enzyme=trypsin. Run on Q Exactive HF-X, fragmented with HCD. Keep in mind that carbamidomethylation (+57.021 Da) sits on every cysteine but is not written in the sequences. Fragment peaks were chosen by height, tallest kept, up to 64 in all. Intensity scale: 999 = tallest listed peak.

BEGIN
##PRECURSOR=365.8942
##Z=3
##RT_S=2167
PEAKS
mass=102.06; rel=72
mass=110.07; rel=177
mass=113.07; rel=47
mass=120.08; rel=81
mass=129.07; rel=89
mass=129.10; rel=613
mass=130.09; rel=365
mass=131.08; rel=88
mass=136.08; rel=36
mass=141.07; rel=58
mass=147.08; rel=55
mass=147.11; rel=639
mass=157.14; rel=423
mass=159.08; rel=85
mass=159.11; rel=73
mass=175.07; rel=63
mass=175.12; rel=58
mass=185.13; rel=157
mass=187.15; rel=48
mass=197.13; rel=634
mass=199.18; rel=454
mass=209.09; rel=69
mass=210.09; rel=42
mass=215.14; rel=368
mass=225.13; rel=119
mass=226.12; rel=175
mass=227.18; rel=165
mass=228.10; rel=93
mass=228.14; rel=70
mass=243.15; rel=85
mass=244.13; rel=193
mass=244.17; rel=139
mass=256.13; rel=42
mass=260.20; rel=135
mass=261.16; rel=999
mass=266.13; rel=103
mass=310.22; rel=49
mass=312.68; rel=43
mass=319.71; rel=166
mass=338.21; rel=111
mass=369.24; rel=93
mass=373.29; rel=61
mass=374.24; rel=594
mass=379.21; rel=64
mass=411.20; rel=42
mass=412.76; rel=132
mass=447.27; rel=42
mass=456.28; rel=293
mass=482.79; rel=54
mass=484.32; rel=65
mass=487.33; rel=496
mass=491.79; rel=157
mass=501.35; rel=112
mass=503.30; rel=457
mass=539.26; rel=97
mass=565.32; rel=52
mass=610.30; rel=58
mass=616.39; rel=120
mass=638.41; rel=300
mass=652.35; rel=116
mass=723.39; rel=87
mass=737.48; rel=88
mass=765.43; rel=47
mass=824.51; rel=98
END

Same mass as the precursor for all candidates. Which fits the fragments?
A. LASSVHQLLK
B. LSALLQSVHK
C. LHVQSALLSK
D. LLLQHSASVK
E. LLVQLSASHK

A; LASSVHQLLK.

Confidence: 99%
Peak labels:
110.07 H immonium
129.10 y1-H2O
130.09 y1-NH3
147.11 y1
157.14 a2
185.13 b2
187.15 y3++
244.17 a3
260.20 y2
319.71 y5++
369.24 y6++
373.29 y3
379.21 internal HQL
411.20 internal SSVH
412.76 y7++
447.27 y8-H2O++
456.28 y8++
482.79 y9-H2O++
484.32 y4-NH3
491.79 y9++
501.35 y4
638.41 y5
723.39 b7
737.48 y6
824.51 y7